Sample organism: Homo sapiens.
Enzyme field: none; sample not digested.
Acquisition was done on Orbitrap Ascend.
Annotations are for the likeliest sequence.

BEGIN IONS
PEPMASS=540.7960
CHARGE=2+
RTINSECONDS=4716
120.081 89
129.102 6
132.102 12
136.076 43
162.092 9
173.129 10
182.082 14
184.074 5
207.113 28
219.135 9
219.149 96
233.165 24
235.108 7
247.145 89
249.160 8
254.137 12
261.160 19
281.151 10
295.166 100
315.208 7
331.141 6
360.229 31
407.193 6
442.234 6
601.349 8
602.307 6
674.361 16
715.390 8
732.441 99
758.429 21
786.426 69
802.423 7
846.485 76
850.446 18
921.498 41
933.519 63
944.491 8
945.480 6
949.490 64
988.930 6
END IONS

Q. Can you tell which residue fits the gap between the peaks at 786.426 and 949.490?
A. The separation is 163.064, consistent with tyrosine (Y) at residue mass 163.063.

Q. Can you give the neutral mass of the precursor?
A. In daltons, 1079.577, from (m/z − 1.00728) × 2.

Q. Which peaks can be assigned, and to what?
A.
120.081  immonium F
132.102  y1+
136.076  immonium Y
207.113  a2+
235.108  b2+
295.166  y2+
331.141  b3-H2O+
601.349  internal PRALY
602.307  b5+
732.441  y6+
758.429  a7+
786.426  b7+
846.485  y7+
921.498  a8+
933.519  y8+
949.490  b8+

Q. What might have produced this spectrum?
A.
#1 FSNPRALYL (very strong, 98%)